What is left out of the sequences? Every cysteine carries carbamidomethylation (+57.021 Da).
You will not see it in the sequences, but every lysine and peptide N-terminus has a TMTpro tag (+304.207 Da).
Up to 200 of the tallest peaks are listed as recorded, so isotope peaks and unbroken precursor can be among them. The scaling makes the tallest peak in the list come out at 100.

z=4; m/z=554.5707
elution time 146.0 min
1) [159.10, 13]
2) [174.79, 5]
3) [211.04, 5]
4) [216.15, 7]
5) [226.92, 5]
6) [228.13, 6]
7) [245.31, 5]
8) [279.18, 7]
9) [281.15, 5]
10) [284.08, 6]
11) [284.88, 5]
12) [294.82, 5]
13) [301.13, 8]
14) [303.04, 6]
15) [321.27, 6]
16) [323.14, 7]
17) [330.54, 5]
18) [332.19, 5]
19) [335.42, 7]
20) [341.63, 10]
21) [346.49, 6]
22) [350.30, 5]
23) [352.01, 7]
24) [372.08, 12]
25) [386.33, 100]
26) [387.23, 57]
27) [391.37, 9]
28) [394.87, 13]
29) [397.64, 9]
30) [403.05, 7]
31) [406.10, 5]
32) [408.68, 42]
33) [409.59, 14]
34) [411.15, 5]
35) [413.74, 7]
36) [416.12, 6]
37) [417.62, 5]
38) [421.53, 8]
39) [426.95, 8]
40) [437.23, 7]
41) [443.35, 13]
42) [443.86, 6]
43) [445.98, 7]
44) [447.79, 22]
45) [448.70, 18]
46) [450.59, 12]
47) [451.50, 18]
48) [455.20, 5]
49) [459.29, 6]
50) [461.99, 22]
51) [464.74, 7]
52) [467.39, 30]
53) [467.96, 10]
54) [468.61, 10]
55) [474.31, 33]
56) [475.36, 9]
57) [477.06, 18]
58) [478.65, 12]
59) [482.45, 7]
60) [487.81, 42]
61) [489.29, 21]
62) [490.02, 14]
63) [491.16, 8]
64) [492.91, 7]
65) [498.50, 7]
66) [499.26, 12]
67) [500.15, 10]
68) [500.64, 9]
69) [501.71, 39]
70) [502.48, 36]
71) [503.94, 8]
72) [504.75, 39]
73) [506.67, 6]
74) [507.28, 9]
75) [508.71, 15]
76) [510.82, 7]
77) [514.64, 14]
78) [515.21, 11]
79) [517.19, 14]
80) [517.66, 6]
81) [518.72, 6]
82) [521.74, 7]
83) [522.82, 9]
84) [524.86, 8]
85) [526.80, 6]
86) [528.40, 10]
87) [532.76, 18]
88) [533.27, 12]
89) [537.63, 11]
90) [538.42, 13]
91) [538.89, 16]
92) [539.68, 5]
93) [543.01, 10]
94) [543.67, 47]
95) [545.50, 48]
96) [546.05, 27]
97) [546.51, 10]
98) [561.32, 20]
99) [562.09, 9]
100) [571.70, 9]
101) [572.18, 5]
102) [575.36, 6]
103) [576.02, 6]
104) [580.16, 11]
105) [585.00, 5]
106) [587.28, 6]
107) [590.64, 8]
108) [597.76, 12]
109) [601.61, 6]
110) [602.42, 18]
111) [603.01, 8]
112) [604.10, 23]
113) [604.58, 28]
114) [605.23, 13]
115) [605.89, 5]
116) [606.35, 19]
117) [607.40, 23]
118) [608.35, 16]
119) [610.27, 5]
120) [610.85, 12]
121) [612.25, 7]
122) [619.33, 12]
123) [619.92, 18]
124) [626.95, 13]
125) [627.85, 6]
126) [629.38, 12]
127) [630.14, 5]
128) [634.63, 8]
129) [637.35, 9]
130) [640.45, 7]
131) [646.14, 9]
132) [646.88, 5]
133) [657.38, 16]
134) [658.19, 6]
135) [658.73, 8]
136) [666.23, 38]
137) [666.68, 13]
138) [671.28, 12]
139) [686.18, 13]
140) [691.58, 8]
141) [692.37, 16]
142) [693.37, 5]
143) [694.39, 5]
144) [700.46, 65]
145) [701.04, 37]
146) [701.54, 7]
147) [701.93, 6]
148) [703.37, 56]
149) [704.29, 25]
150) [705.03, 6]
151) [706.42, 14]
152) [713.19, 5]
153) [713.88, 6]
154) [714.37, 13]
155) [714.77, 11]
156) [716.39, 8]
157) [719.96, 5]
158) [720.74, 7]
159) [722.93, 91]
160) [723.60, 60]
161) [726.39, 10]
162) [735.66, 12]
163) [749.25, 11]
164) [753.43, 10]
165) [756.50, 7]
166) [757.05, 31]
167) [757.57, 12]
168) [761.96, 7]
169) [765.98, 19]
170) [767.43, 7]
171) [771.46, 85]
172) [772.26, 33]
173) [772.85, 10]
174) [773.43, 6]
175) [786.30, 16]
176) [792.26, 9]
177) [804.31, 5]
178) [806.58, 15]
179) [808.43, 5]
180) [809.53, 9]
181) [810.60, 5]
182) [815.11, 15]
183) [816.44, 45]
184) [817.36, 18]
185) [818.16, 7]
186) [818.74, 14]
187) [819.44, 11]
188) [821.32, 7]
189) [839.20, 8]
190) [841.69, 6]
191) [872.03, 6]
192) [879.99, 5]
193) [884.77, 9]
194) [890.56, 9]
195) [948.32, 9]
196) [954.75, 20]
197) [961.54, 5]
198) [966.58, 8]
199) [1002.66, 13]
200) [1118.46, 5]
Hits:
1. LADVLWNSQIPLLICR (very high, 99%)
Bond coverage: 9 of 15; Source protein: NEDD8-activating enzyme E1 regulatory subunit (Nae1, Q8VBW6); Protein positions: 139-154
Ions assigned: 159.10 imm. W, 386.33 y6^2, 489.29 b2, 561.32 y4, 602.42 b8^2, 607.40 y10^2, 666.23 b9^2, 700.46 y11^2, 703.37 b4, 704.29 b4 iso1, 722.93 b10^2, 757.05 y12^2, 771.46 y6 or b11^2, 806.58 y13^2, 816.44 b5, 817.36 b5 iso1, 1002.66 b6

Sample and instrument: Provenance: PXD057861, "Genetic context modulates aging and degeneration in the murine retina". The sample originates from Mus musculus. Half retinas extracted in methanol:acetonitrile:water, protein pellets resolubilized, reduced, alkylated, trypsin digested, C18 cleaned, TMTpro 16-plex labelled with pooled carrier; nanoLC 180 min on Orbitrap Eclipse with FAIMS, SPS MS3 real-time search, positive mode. The peptides come from proteins digested with trypsin. Spectra were recorded on Orbitrap Eclipse using CID fragmentation. The fragment scans are low resolution (about ±0.5 m/z).